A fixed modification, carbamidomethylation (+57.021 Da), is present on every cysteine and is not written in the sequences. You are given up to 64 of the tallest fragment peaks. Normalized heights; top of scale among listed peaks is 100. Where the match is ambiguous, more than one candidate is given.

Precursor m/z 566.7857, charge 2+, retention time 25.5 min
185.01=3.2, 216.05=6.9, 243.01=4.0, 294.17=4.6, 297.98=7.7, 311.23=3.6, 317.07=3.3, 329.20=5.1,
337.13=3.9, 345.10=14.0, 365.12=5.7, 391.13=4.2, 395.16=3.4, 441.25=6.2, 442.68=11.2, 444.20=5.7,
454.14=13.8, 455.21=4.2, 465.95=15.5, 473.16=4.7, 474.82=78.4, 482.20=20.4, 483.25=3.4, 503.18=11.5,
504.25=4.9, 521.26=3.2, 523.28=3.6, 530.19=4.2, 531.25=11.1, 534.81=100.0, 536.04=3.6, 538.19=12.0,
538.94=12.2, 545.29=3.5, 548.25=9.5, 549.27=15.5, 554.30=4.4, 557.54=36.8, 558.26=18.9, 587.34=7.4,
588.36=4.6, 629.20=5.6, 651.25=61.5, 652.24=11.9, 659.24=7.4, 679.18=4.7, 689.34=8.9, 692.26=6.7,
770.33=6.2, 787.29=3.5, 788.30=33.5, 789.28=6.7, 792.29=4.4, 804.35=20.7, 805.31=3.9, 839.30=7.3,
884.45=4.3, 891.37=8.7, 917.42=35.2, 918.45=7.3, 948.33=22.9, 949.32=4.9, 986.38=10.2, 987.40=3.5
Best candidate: AICHPLM(ox)FK [secure, 99%]
Theoretical neutral mass: 1131.5569 Da
Precursor error: -0.1 ppm
Intensity explained: 47%
Cleavage: one end was not made by the enzyme
Interpreted peaks:
  294.17 y2
  441.25 y3
  554.30 y4
  651.25 y5
  788.30 y6
  948.33 y7
  474.82 y7^2
  531.25 y8^2
  185.01 b2
  345.10 b3
  482.20 b4
  692.26 b6
  839.30 b7
  986.38 b8
  770.33 y6-H2O
  317.07 a3
  454.14 a4
  557.54 parent-H2O^2
  483.25 b4 M+1
  652.24 y5 M+1
  789.28 y6 M+1
  949.32 y7 M+1
  987.40 b8 M+1

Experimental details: Conditions of this sample: run type: standard; material: synthetic tryptic peptide pool. Instrument: Orbitrap Fusion ETD; fragmentation: CID. Fragments were measured at unit resolution, so match them within 0.5 m/z. No biological sample was used; the peptides were synthesised.